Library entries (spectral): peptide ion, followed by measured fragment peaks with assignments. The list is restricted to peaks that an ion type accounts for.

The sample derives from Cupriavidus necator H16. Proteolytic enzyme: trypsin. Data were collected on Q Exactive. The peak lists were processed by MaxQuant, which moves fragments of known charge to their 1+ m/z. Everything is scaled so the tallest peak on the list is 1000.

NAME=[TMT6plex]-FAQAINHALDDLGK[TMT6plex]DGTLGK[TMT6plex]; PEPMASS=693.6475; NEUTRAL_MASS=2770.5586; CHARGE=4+
ProductMz | RelativeIntensity | label
---: | ---: | ---:
101.072 | 78 | imm Q
110.072 | 1000 | imm H
120.082 | 383 | imm F
209.105 | 76 | internal HA
224.116 | 82 | internal NH-CO
230.172 | 628 | intact tag
252.111 | 70 | internal NH
376.278 | 371 | y1
377.242 | 92 | b1
433.299 | 140 | y2
448.280 | 100 | b2
546.385 | 72 | y3
576.337 | 320 | b3
619.379 | 87 | a4
647.375 | 560 | b4
704.452 | 232 | y5
760.458 | 314 | b5
819.478 | 76 | y6
874.502 | 628 | b6
983.566 | 170 | a7
994.537 | 148 | b7-NH3
1011.563 | 393 | b7
1065.573 | 67 | b8-NH3
1082.602 | 132 | b8
1233.764 | 175 | y8
1346.847 | 317 | y9
1425.735 | 76 | b11
1461.875 | 342 | y10
1576.903 | 380 | y11
1689.987 | 853 | y12
1761.023 | 400 | y13
1898.069 | 108 | y14
$$$$
Conf.: secure, 99%

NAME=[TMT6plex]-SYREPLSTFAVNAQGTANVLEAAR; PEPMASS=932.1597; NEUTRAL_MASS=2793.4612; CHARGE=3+
ProductMz | RelativeIntensity | label
---: | ---: | ---:
101.072 | 43 | imm Q
120.082 | 129 | imm F
158.093 | 60 | y1-NH3
175.120 | 152 | y1
186.089 | 42 | internal NA
214.120 | 43 | internal VN
230.172 | 87 | intact tag
285.157 | 49 | internal AVN
317.195 | 124 | y3
318.688 | 29 | b3^2
446.238 | 62 | y4
559.323 | 80 | y5
658.391 | 56 | y6
737.419 | 60 | a4
748.387 | 86 | b4-NH3
765.412 | 70 | b4
772.434 | 92 | y7
843.472 | 114 | y8
845.440 | 41 | b5-NH3
925.985 | 34 | b15^2
944.519 | 90 | y9
947.557 | 60 | a6
958.522 | 30 | b6-NH3
975.551 | 31 | b6
1001.541 | 438 | y10
1062.587 | 48 | b7
1111.589 | 62 | y11-H2O
1112.575 | 94 | y11-NH3
1129.598 | 234 | y11
1135.635 | 134 | a8
1145.618 | 89 | b8-H2O
1163.631 | 213 | b8
1200.636 | 187 | y12
1282.705 | 278 | a9
1292.689 | 77 | b9-H2O
1297.659 | 74 | y13-NH3
1310.699 | 560 | b9
1314.680 | 249 | y13
1353.741 | 268 | a10
1381.737 | 1000 | b10
1413.746 | 65 | y14
1452.811 | 150 | a11
1480.805 | 347 | b11
1484.783 | 44 | y15
1566.855 | 47 | a12
1576.828 | 50 | b12-H2O
1594.847 | 506 | b12
1637.887 | 39 | a13
1665.885 | 194 | b13
1765.945 | 37 | a14
1776.916 | 37 | b14-NH3
1793.945 | 120 | b14
2023.048 | 29 | b17
2137.084 | 64 | b18
2794.477 | 209 | p
$$$$
Conf.: secure, 99%

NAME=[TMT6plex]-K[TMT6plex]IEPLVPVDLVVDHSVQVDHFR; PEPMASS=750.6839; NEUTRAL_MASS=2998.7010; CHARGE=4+
ProductMz | RelativeIntensity | label
---: | ---: | ---:
101.072 | 88 | imm Q
110.072 | 349 | imm H
120.082 | 251 | imm F
158.093 | 51 | y1-NH3
169.135 | 148 | internal VP-CO
175.120 | 257 | y1
197.129 | 86 | internal VP
225.099 | 60 | internal HS
230.172 | 337 | intact tag
312.157 | 289 | internal PVD
425.242 | 118 | internal PVDL
459.249 | 228 | y3
574.274 | 64 | y4
801.402 | 76 | y6
801.562 | 66 | a3
829.559 | 351 | b3
900.466 | 77 | y7
926.613 | 126 | b4
987.502 | 174 | y8
1011.703 | 226 | a5
1039.696 | 625 | b5
1110.773 | 81 | a6
1124.558 | 137 | y9
1138.765 | 1000 | b6
1239.584 | 100 | y10
1338.651 | 71 | y11
1449.913 | 499 | b9
1562.993 | 123 | b10
$$$$
Conf.: secure, 99%